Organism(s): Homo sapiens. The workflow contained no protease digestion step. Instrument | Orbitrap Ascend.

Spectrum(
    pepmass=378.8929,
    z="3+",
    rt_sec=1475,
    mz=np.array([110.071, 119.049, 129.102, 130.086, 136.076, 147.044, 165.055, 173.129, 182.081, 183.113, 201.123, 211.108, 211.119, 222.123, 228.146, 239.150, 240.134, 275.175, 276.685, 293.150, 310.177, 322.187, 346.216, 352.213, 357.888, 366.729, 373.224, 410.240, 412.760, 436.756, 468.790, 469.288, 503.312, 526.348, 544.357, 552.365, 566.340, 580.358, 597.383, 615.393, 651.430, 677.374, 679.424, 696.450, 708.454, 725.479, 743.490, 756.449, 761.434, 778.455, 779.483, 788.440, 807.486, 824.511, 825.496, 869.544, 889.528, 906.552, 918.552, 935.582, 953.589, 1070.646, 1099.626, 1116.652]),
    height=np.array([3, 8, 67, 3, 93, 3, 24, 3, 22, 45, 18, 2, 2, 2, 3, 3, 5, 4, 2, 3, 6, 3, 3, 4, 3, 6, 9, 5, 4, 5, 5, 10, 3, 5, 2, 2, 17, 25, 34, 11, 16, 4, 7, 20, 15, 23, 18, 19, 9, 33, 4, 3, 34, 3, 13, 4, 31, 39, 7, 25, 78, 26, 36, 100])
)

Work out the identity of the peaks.
imm Y 136.076 | y1 182.081 | a2 201.123 | b2-H2O 211.108 | int AR 228.146 | y2-NH3 293.150 | y2 310.177 | b4-H2O 410.240 | b8-NH3^2+ 468.790 | int ARLQ 469.288 | y8^2+ 503.312 | int RLQK 526.348 | b5-H2O 566.340 | b6-H2O 679.424 | y6-NH3 761.434 | y6 778.455 | b7-H2O 807.486 | b7 825.496 | y7-NH3 889.528 | y7 906.552 | b8-H2O 935.582 | b8 953.589

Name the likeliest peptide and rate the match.
EVKARLQKY
Chance of being right: 99%

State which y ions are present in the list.
y1, y2, y6, y7 and y8.

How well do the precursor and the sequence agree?
The m/z calculates to 378.8925, so the error is +1.0 ppm.

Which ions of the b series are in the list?
b7 and b8.